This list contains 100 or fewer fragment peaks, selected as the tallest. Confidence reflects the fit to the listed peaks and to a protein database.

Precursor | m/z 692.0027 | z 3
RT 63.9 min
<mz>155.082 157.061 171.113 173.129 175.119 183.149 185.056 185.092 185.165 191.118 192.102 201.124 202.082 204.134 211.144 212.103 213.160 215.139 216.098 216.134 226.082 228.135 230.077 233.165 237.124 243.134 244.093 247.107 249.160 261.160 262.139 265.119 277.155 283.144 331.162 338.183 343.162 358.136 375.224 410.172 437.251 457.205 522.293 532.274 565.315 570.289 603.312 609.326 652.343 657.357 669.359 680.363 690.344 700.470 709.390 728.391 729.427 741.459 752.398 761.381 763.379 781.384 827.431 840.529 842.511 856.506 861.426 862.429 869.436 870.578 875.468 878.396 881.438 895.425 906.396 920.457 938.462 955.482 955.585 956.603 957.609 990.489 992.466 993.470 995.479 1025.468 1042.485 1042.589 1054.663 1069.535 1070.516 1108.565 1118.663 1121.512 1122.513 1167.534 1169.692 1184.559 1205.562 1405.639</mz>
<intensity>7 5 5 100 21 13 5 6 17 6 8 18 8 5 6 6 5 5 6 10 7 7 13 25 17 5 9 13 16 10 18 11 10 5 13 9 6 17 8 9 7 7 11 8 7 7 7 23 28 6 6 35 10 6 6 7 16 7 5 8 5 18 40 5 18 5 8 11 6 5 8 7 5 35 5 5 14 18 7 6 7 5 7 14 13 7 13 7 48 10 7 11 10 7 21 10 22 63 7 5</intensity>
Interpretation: VINDQVAEYFNESQVYR (prob. 99%)
Elemental formula: C92H136N24O31 | Calculated monoisotopic mass: 2072.9803 Da | Precursor mass error: +2.9 ppm | Explained intensity: 16% | Backbone bonds with an ion: 11 of 16 | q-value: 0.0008 | Precursor neutral mass: 2072.986 Da
Ions assigned: 175.119 = y1 | 185.165 = a2 | 213.160 = b2 | 338.183 = y2 | 437.251 = y3 | 565.315 = y4 | 570.289 = b5 | 652.343 = y5 | 669.359 = b6 | 763.379 = y6-H2O | 781.384 = y6 | 869.436 = b8 | 878.396 = y7-NH3 | 895.425 = y7 | 1025.468 = y8-NH3 | 1205.562 = y9 | 1405.639 = y11

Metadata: The proteins underwent trypsin digestion. Fragment spectra were generated by HCD and measured on Orbitrap Exploris 480.